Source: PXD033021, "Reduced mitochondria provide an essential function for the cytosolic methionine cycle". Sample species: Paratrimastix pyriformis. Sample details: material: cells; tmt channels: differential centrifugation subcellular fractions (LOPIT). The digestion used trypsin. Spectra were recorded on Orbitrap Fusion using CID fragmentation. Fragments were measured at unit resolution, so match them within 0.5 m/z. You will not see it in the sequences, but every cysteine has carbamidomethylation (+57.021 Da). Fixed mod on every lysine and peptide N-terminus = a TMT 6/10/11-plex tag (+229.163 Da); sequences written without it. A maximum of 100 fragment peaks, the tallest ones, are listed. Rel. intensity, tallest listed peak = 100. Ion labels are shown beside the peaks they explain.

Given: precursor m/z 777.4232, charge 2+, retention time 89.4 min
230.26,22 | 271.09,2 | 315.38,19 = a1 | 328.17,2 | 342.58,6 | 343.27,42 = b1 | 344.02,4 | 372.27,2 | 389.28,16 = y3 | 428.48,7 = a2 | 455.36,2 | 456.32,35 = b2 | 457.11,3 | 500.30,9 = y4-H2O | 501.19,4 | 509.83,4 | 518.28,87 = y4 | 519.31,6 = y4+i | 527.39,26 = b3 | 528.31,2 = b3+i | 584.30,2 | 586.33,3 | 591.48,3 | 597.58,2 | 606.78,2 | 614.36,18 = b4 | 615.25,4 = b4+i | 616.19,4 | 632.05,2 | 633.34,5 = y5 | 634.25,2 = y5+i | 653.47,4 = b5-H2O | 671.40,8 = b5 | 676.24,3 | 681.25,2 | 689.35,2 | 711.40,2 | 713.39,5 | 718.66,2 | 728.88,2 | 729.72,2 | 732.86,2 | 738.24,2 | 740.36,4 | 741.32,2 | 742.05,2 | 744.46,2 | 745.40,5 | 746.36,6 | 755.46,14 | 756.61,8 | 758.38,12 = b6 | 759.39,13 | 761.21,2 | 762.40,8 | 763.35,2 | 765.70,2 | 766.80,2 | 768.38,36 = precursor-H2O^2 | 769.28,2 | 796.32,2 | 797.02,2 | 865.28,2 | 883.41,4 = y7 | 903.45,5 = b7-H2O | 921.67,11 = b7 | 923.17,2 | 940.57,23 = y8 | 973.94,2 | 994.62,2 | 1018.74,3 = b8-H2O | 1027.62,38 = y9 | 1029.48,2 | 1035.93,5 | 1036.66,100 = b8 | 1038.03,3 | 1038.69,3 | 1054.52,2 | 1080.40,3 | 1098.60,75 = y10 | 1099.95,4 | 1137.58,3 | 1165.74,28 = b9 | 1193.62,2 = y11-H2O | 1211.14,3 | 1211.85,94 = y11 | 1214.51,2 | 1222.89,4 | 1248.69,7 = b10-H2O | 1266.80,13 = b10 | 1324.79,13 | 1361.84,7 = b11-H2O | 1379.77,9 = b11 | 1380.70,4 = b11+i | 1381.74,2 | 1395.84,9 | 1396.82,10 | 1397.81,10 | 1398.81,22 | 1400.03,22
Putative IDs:
- IIASGSYDETIR [confident]
Modified residues: only the fixed ones
Formula: C65[13C]4H113N16[15N]O23
Calculated mass: 1552.8300 Da
Precursor error: +1.2 ppm
Intensity explained: 72%
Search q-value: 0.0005
Organism: Paratrimastix pyriformis
Neutral mass: 1552.832 Da
Specificity: one end was not made by the enzyme
Residues the ladder does not order: none